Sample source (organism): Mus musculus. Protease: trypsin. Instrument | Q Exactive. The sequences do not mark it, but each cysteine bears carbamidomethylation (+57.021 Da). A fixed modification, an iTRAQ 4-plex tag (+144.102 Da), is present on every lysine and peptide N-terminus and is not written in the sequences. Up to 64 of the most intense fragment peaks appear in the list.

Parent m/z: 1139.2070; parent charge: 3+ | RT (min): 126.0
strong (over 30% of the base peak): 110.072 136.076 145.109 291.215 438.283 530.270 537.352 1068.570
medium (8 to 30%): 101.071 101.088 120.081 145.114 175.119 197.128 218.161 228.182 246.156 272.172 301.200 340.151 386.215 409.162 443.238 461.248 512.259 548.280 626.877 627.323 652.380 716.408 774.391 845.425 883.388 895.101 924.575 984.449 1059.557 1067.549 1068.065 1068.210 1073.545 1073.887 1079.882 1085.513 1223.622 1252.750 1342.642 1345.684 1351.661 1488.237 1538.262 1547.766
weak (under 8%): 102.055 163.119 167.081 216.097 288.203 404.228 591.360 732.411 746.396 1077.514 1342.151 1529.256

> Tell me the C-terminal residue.
K (lysine).

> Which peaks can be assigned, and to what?
530.27: b5-98, 291.22: y1, 537.35: y3, 438.28: y2, 1068.57: y17^2 13C, 145.11: cleaved tag, 1068.07: y17^2, 1252.75: y9, 246.16: b1, 386.22: b3-18, 218.16: a1, 652.38: y4, 774.39: b7-98, 461.25: b4, 1345.68: y23-98^2, 1059.56: y17-17^2, 120.08: imm(F), 845.43: b8-98, 626.88: y9^2, 924.58: y5, 443.24: b4-18, 1223.62: y21-98^2, 101.07: imm(Q), 627.32: b6-98, 102.06: imm(E), 404.23: b3, 591.36: y8^2, 216.10: internal-GTG

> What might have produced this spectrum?
TGTGS[Phospho]PFAGNS[Phospho]PAREGEQDAGSLKDVFK
Conf.: 98%
Other possibilities: n/a

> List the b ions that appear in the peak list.
b1, b3 and b4.

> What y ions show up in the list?
y1, y2, y3, y4, y5, y8, y9 and y17.

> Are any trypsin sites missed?
Cleavage did not occur after R14 and K24; the total is 2.

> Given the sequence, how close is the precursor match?
That is an error of +3.9 ppm, since the calculated m/z is 1139.2026.